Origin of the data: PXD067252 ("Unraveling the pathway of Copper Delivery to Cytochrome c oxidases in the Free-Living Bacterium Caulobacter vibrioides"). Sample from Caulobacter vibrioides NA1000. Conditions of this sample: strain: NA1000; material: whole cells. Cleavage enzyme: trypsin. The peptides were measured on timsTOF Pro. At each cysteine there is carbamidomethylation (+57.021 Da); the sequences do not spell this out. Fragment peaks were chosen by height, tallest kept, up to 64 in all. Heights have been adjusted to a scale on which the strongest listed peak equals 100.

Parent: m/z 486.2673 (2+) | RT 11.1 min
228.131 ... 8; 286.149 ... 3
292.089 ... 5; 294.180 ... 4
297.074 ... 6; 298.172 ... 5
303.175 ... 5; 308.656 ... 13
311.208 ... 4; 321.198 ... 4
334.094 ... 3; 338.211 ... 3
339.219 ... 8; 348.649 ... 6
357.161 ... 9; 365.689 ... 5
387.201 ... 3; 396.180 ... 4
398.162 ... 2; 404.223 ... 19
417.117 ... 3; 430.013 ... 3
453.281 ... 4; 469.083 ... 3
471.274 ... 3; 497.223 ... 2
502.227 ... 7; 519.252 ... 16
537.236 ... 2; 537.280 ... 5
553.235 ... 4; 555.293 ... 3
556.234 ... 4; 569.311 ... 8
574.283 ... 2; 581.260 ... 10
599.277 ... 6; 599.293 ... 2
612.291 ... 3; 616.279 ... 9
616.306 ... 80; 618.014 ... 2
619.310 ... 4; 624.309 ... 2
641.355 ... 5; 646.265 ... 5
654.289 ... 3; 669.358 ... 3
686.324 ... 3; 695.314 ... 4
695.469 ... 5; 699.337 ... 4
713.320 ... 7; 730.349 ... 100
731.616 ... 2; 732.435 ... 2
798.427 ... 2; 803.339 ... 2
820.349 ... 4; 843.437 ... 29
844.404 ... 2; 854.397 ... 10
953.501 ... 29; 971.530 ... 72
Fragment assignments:
303.175,y2+ +QR
404.223,y3+ +T
519.252,y4+ +D
616.306,y5+ +P
308.656,y5++
730.349,y6+ +N
843.437,y7+ +I
453.281,b4+
669.358,b6+ +DT
286.149,y2-NH3+
387.201,y3-NH3+
502.227,y4-NH3+
599.277,y5-NH3+
713.320,y6-NH3+
357.161,y6-NH3++
971.530,parent+
Best candidate: KINPDTQR (99%)
Modified residues: none
Elemental formula: C40H70N14O14
Precursor error: +0.5 ppm
Backbone bonds with an ion: 6 of 7
Protein match: 30S ribosomal protein S1 (CCNA_03702, A0A0H3CCW5)
Cleavage: one end was not made by the enzyme
Order not shown by the fragments: Q7-R8